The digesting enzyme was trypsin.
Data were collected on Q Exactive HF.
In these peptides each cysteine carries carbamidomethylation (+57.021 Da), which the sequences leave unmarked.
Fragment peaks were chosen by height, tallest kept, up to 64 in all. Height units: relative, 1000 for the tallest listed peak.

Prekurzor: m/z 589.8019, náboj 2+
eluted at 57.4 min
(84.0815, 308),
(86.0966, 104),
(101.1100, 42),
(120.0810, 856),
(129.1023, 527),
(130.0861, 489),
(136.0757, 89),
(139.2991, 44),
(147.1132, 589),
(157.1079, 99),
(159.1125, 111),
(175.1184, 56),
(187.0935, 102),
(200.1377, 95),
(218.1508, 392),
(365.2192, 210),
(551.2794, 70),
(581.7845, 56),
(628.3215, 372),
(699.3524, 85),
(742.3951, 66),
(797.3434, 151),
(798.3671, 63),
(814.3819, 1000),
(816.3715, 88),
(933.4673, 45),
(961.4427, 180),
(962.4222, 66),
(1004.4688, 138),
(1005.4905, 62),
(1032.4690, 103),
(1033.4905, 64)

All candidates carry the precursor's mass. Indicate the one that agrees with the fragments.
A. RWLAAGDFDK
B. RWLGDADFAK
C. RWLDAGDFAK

Choice B (RWLGDADFAK). Matched ions (b and y): 1 for A, 8 for B and 6 for C.

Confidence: confident
Fragment annotation: 84.0815 [imm K-NH3] | 86.0966 [imm L/I] | 120.0810 [imm F] | 129.1023 [y1-H2O] | 130.0861 [y1-NH3] | 147.1132 [y1] | 200.1377 [y2-H2O] | 218.1508 [y2] | 365.2192 [y3] | 551.2794 [y5] | 628.3215 [b5] | 699.3524 [b6] | 797.3434 [b7-NH3] | 814.3819 [b7] | 961.4427 [b8] | 1004.4688 [y9-H2O]